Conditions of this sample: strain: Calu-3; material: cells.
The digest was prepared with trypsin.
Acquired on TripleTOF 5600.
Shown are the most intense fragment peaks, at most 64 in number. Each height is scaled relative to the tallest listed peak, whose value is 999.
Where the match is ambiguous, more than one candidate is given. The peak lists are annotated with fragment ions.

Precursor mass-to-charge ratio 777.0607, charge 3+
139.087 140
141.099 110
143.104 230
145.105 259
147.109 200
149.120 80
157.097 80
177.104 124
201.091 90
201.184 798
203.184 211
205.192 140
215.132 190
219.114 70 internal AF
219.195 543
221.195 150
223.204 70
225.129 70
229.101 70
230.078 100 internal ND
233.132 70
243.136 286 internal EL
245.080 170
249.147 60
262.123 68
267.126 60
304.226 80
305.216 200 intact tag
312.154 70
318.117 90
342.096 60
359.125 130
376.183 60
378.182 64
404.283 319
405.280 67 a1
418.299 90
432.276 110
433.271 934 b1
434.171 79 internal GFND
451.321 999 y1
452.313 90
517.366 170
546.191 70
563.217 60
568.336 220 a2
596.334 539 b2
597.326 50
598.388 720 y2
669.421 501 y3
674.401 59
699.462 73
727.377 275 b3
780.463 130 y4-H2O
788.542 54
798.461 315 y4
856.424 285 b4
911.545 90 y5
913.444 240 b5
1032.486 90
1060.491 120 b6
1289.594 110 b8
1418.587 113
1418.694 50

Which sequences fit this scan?
[iTRAQ8plex]-QYMEGFNDELEAFK[iTRAQ8plex]
Estimated probability: 99%

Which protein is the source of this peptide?
Hsp90 co-chaperone Cdc37 (CDC37, Q16543), residues 247 to 260.